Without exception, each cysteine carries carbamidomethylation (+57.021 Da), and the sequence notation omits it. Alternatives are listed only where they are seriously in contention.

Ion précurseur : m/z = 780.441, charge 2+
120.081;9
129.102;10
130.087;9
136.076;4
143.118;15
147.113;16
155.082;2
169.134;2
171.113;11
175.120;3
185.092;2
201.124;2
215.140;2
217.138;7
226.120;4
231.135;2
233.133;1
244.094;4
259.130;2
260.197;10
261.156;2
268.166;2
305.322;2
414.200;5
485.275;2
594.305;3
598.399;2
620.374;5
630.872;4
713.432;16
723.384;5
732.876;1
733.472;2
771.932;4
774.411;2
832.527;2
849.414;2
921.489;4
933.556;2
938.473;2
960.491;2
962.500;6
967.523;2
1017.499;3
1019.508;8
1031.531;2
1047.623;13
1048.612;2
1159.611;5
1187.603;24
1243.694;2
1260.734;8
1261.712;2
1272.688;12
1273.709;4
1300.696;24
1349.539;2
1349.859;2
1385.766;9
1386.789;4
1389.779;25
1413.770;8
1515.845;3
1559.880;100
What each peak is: -
Proposed sequence: not identified

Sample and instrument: organism=Verticillium dahliae JR2. The sample: strain: JR2; material: mycelium; medium: potato dextrose medium; time: 72 h growth; extract: GFP-Trap affinity pull-down. For digestion, trypsin was used. Which instrument? Q Exactive HF. Peaks come from MaxQuant's processed lists, in which most multiply charged fragments are given as 1+.